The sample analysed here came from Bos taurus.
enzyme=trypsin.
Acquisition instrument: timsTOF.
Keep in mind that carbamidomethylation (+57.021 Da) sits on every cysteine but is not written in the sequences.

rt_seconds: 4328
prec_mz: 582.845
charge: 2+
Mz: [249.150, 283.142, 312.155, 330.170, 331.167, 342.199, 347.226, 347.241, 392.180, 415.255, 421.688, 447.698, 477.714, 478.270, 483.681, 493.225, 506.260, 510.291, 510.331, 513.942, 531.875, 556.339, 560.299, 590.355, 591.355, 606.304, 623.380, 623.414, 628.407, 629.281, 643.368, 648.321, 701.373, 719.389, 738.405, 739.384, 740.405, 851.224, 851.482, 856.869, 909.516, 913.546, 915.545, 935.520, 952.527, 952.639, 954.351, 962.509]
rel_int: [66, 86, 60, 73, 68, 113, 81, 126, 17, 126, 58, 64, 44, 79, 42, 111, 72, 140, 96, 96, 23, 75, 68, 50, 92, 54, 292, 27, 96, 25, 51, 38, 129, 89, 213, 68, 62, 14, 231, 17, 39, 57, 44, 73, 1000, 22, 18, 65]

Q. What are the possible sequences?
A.
* VLTLDIYLSK (0.99)

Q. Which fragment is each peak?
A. 342.199 (internal LDI), 347.226 (y3), 392.180 (internal DIY), 510.291 (y4), 623.380 (y5), 738.405 (y6), 851.482 (y7), 913.546 (b8-H2O), 935.520 (y8-NH3), 952.527 (y8)

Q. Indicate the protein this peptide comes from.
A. Crystallin beta-gamma domain containing 1 (CRYBG1, A0A3Q1MCW7), residues 373 to 382.

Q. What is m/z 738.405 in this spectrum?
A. What appears at m/z 738.405 is y6, namely the last 6 residues (DIYLSK), charge 1+.